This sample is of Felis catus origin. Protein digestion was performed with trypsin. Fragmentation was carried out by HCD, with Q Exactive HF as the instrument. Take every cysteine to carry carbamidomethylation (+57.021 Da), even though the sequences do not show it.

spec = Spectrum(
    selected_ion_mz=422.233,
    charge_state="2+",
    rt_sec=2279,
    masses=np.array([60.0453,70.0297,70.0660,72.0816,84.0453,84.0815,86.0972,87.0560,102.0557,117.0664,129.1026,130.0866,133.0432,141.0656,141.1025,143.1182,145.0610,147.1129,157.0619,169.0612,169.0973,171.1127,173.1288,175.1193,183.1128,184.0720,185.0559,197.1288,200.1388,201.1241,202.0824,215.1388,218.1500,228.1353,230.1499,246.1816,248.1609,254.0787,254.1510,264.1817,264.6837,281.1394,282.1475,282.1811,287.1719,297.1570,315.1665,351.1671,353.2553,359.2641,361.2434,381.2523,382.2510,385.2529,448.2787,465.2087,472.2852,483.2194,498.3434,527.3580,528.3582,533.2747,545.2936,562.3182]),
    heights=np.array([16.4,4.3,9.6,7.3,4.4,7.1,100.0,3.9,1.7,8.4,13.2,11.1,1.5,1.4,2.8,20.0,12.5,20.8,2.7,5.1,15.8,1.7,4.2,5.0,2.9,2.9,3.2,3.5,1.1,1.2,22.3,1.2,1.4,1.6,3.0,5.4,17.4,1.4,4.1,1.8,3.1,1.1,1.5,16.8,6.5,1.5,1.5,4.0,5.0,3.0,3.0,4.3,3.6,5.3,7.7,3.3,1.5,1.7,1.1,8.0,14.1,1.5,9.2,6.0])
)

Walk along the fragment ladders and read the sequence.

Neutral mass 842.451 Da (precursor m/z 422.233, 2+).

y series, C-terminal residue first, counted from water plus a proton (19.018):
y1 147.1129: +128.0951 = K
y2 248.1609: +101.0480 = T
y3 361.2434: +113.0825 = L/I
y4 448.2787: +87.0353 = S
y5 562.3182: +114.0395 = N
Mass difference, last y ion to MH+: 281.14 = a gap of unknown composition

b series | from N-terminus | start H+ (1.007):
b? 169.0612: +168.0539 = a gap of unknown composition
b? 282.1475: +113.0863 = L/I
b? 483.2194: +201.0719 = tentatively N + S, order unknown
Beyond the last b ion, up to the whole peptide (MH+, less water): 342.23 = a gap of unknown composition

These singly charged ions give only part of the sequence: <gap 168.0539>LNSLTK. Each L may be isoleucine.

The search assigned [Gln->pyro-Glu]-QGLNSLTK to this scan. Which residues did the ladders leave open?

Gap 168.0539 -> [Gln->pyro-Glu]-QG (168.053)
Calculated mass 842.450 Da; observed 842.451 Da.

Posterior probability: 99%
Fragment matches:
| m/z | ion |
|---|---|
| 60.05 | Imm-S |
| 84.05 | a1 |
| 84.08 | Imm-K-NH3 |
| 86.10 | Imm-L/I |
| 87.06 | Imm-N |
| 129.10 | y1-H2O |
| 130.09 | y1-NH3 |
| 141.07 | a2 |
| 143.12 | internal GL-CO |
| 147.11 | y1 |
| 169.06 | b2 |
| 171.11 | internal GL |
| 173.13 | internal SL-CO |
| 183.11 | internal SL-H2O |
| 184.07 | internal NS-H2O |
| 197.13 | internal LT-H2O |
| 200.14 | internal LN-CO |
| 201.12 | internal SL |
| 202.08 | internal NS |
| 215.14 | internal LT |
| 228.14 | internal LN |
| 230.15 | y2-H2O |
| 248.16 | y2 |
| 254.15 | a3 |
| 282.15 | b3 |
| 297.16 | internal LNS-H2O |
| 315.17 | internal LNS |
| 361.24 | y3 |
| 448.28 | y4 |
| 465.21 | b5-H2O |
| 483.22 | b5 |
| 545.29 | y5-NH3 |
| 562.32 | y5 |